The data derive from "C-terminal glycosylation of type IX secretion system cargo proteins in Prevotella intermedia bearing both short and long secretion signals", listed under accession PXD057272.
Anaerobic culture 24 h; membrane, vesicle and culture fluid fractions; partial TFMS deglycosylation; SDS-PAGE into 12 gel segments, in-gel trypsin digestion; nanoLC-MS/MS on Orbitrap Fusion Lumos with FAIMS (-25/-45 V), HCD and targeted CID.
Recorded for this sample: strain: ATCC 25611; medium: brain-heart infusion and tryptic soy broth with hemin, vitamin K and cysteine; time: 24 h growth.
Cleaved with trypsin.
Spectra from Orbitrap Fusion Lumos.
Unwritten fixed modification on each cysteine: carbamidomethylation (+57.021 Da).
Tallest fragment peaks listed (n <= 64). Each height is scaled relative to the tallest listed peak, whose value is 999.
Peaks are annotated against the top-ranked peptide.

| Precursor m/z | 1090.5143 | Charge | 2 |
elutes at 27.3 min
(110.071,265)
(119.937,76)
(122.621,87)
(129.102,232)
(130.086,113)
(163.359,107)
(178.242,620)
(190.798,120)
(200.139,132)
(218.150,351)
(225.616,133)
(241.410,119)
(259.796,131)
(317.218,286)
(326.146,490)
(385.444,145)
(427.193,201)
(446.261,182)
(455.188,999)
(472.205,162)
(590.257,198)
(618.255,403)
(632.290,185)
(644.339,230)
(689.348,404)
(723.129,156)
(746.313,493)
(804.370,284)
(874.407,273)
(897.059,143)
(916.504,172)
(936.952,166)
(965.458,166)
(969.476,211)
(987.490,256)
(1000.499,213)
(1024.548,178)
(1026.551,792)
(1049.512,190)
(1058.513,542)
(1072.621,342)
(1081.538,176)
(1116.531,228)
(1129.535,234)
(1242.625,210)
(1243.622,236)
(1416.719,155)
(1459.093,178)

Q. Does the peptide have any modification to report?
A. Yes. Modification(s): oxidation on M10.

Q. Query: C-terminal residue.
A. Lysine, K.

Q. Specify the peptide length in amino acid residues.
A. 18 residues in total.

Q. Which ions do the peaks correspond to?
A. {"218.150": "y2", "317.218": "y3", "446.261": "y4", "689.348": "y6", "804.370": "y7", "326.146": "b3", "455.188": "b4", "618.255": "b5", "746.313": "b6", "874.407": "b7", "987.490": "b8", "1116.531": "b9", "632.290": "b10^2", "129.102": "y1-18", "130.086": "y1-17", "200.139": "y2-18", "1000.499": "y9-64", "1129.535": "y10-64", "1242.625": "y11-64", "1416.719": "y12-18", "969.476": "b8-18", "427.193": "a4", "590.257": "a5", "1058.513": "parent-64^2", "472.205": "internal IDQD", "110.071": "H immonium", "1243.622": "y11-64 13C"}

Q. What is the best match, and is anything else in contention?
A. TSHEYQKIEM(+15.99)IDQDEVAK (firm)

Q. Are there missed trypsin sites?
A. Yes: after K7 (1 in all).

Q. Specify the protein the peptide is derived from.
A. Pyruvate:ferredoxin (Flavodoxin) oxidoreductase (nifJ, A0A2M8TLQ2), residues 178 to 195; number of other genes with the same peptide: 2.

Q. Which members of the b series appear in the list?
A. b3, b4, b5, b6, b7, b8, b9 and b10.